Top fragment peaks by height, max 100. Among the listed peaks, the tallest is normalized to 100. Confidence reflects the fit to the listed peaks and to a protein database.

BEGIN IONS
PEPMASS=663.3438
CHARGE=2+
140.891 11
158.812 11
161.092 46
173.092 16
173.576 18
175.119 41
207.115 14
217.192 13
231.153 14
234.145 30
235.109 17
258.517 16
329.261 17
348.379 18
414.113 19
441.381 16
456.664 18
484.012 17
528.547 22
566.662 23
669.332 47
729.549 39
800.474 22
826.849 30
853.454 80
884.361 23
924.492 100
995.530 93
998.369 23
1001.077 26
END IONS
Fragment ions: 175.119 is y1 +R; 669.332 is y5; 853.454 is y7 +AI; 924.492 is y8 +A; 995.530 is y9 +A
Call: TTQAAAIIDHER - 90%
Elemental formula: C55H92N18O20
Error: -0.4 ppm
Explained intensity: 41%
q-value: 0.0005
Protein's organism: Mus musculus
Neutral mass: 1324.673 Da
Residues the ladder does not order: T1-Q3, A6-I7, I8-E11

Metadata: The sample is from Mus musculus. Recorded for this sample: material: RNA pull-down eluate from differentiated neuronal cell lysate; extract: desthiobiotinylated RNA affinity purification. Peptides were generated by digestion with trypsin. Source instrument: Q Exactive HF. Fragment m/z values are singly charged equivalents where a charge could be assigned, and as recorded otherwise.